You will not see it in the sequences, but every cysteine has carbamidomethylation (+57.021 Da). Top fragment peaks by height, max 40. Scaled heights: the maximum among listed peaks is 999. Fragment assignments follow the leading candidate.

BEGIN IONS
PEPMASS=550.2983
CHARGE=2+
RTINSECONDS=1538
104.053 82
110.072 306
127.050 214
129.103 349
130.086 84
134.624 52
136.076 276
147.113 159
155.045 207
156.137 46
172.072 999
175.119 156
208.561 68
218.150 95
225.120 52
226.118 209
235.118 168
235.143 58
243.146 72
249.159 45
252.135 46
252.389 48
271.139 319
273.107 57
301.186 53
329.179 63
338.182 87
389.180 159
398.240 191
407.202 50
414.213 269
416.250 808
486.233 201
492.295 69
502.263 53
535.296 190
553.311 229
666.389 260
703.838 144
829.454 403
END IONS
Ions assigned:
147.11 y(1)
218.15 y(2)
416.25 y(4)
553.31 y(5)
666.39 y(6)
829.45 y(7)
172.07 b(2)
271.14 b(3)
129.10 y(1)-H2O
130.09 y(1)-NH3
301.19 y(3)-H2O
398.24 y(4)-H2O
535.30 y(5)-H2O
155.05 b(2)-NH3
243.15 a(3)
235.12 int HP
407.20 int HPTA
414.21 int YIH
110.07 imm(H)
136.08 imm(Y)
Interpretation: GNVYIHPTAK - 0.99
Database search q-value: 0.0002 | Protein's organism: Homo sapiens | Stretches of unproven order: G1-N2, P7-T8

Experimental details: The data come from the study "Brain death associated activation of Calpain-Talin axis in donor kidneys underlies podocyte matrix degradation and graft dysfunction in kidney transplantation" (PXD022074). Species sampled: Homo sapiens. Recorded for this sample: run type: fraction series; material: kidney cortex biopsy, pooled; fraction: gel slice 14. Peptides were generated by digestion with trypsin. Run on Q Exactive HF.